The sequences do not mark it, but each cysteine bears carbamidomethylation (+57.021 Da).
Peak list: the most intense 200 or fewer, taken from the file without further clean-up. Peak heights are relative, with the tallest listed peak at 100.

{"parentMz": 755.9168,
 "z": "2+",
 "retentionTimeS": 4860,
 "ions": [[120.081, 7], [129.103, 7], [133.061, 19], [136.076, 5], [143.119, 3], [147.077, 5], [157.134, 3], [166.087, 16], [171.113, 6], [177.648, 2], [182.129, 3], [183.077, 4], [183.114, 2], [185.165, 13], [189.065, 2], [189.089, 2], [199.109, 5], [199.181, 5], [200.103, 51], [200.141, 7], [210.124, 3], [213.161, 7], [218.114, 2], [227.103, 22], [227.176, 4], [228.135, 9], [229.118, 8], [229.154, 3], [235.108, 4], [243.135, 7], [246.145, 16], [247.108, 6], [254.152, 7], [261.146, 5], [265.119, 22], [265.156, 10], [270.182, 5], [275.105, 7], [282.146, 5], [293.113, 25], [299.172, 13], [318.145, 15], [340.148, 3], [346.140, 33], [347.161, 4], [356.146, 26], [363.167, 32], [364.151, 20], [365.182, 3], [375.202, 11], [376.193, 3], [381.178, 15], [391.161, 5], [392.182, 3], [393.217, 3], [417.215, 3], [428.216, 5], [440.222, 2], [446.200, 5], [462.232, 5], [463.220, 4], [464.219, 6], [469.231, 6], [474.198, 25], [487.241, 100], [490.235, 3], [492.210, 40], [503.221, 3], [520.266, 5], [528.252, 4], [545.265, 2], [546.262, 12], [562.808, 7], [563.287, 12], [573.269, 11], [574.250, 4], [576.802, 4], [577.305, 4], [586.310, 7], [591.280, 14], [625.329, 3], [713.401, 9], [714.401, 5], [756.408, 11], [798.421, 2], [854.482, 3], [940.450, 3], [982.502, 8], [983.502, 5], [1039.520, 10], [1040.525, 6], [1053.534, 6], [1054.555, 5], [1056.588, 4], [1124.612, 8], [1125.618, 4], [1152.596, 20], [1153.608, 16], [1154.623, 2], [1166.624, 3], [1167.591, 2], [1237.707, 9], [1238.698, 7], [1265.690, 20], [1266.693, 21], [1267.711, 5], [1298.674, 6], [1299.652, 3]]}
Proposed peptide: VLNETRPGDGILLN
Assignment confidence: 0.99
Chemical formula: C65H111N19O22 | Calculated monoisotopic mass: 1509.8151 Da | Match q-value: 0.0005 | From protein: carbonyl reductase (NADPH) (cbr1l, A0A8N7UZW2) | Residues: 211-224 | Protein's organism: Danio rerio | Measured neutral mass: 1509.819 Da | Order not fixed by the main ion series: V1-L2, N3-R6, P7-D9
Interpreted peaks: 133.061 [y1] | 246.145 [y2] | 1298.674 [y12] | 213.161 [b2] | 713.401 [b6] | 982.502 [b9] | 1039.520 [b10] | 520.266 [b10^2] | 1152.596 [b11] | 576.802 [b11^2] | 1265.690 [b12] | 228.135 [y2-H2O] | 229.118 [y2-NH3] | 1166.624 [y11-H2O] | 1167.591 [y11-NH3] | 185.165 [a2] | 1124.612 [a11] | 577.305 [b11^2 13C] | 714.401 [b6 13C] | 983.502 [b9 13C] | 1040.525 [b10 13C] | 1125.618 [a11 13C] | 1153.608 [b11 13C] | 1266.693 [b12 13C]

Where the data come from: Material from Danio rerio was analysed. Sample conditions: material: gut; genotype: wild type. Peptides were produced with trypsin as the protease. Instrument used: Orbitrap Exploris 480. Fragmentation used: HCD.